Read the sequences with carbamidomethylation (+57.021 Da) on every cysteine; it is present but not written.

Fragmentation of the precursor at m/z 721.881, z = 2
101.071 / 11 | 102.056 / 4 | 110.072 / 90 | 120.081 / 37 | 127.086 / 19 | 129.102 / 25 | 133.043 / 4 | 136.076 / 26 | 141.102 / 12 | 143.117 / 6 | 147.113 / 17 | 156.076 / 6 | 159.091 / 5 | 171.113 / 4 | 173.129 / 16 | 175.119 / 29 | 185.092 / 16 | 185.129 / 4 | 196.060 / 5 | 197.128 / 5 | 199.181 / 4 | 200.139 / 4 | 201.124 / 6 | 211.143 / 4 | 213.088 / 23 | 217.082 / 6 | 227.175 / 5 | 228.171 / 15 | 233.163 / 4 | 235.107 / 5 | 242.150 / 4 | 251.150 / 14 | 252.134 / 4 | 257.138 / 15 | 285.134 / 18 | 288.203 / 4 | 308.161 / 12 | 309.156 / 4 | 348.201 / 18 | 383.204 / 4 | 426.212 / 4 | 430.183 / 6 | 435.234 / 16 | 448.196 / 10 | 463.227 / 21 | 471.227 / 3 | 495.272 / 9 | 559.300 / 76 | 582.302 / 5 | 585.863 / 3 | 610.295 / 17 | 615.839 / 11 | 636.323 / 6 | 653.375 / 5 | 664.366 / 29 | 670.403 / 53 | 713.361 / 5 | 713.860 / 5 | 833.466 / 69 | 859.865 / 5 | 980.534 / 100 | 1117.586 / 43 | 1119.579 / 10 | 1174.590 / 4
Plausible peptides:
#1 DPLHFYPWVLR (prob. 99%)
Elemental formula: C72H99N17O15
Calculated monoisotopic mass: 1441.7507 Da
Intensity explained: 77%
Backbone bonds with an ion: 8 of 10
Source protein: Homeobox protein EMX1 (EMX1, Q04741)
Location: 154-164
Taxon: Homo sapiens
Residues whose order the peaks leave open: P7-V9
Ion assignments: 980.534 = y7; 110.072 = H immonium; 559.300 = y8++; 833.466 = y6; 670.403 = y5; 1117.586 = y8; 120.081 = F immonium; 175.119 = y1; 664.366 = y10++; 136.076 = Y immonium; 213.088 = b2; 463.227 = b4; 285.134 = int HF; 348.201 = int PLH; 610.295 = b5; 435.234 = a4; 185.092 = a2; 257.138 = int HF-CO; 251.150 = int LH; 308.161 = b3-H2O; 615.839 = y9++; 448.196 = int HFY; 495.272 = int PLHF; 159.091 = W immonium; 713.860 = prec-NH3++ iso1; 653.375 = y5-NH3; 582.302 = a5; 713.361 = prec-NH3++; 288.203 = y2; 211.143 = int PL

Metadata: The sample under study is from Homo sapiens. Conditions of this sample: strain: LoVo. Proteolysis was carried out with trypsin. Fragmented using HCD.